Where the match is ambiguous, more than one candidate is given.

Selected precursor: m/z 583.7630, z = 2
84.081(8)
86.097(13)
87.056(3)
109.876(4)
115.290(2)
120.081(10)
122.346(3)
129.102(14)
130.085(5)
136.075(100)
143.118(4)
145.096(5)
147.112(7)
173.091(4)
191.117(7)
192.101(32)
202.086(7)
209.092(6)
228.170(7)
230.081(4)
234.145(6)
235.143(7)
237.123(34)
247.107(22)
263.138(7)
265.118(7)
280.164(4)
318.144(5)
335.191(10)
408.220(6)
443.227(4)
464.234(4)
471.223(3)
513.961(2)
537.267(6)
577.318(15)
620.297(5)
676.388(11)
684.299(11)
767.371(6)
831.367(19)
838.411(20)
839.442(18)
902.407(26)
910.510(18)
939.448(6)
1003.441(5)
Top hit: YTAFM(ox)ENFK, 0.99
Modified residues: oxidation on M5; Chemical formula: C54H75N11O16S; Calculated monoisotopic mass: 1165.5114 Da; Bond coverage: 7 of 8; Protein's organism: Flavobacterium johnsoniae; Neutral mass: 1165.511 Da; Order taken from the database: N7-F8
Labelled peaks: 84.081 [Imm-K-NH3] | 87.056 [Imm-N] | 120.081 [Imm-F] | 129.102 [y_1-H2O] | 130.085 [y_1-NH3] | 136.075 [Imm-Y] | 145.096 [internal-TA-CO] | 147.112 [y_1] | 173.091 [internal-TA] | 237.123 [a_2] | 247.107 [b_2-H2O] | 265.118 [b_2] | 318.144 [b_3-H2O] | 408.220 [y_3] | 537.267 [y_4] | 620.297 [y_5-CH4SO] | 684.299 [y_5] | 767.371 [y_6-CH4SO] | 831.367 [y_6] | 838.411 [y_7-CH4SO] | 902.407 [y_7] | 939.448 [y_8-CH4SO] | 1003.441 [y_8]

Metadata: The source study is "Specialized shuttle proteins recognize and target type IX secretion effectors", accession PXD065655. The sample material stems from Flavobacterium johnsoniae. The study asks which PorP/SprF-like shuttle proteins recognize Type B C-terminal domains (CTDs) of type IX secretion substrates in Flavobacterium johnsoniae. Strains producing sfGFP fused to various CTDs, or periplasmic sfGFP as a control, were cross-linked and anti-GFP pull-downs were analysed by label-free quantitative proteomics, with three biological replicates each injected three times. Experimental condition: strain: CJ1827 (streptomycin-resistant derivative of ATCC 17061); material: cell lysate; medium: Casitone Yeast Extract (CYE); extract: anti-GFP co-immunoprecipitation after DSSO cross-linking. Enzyme used for proteolysis: trypsin. Instrument for these spectra: Q Exactive Plus. Processing: isotope clusters collapsed and converted to charge 1; other peaks left as measured.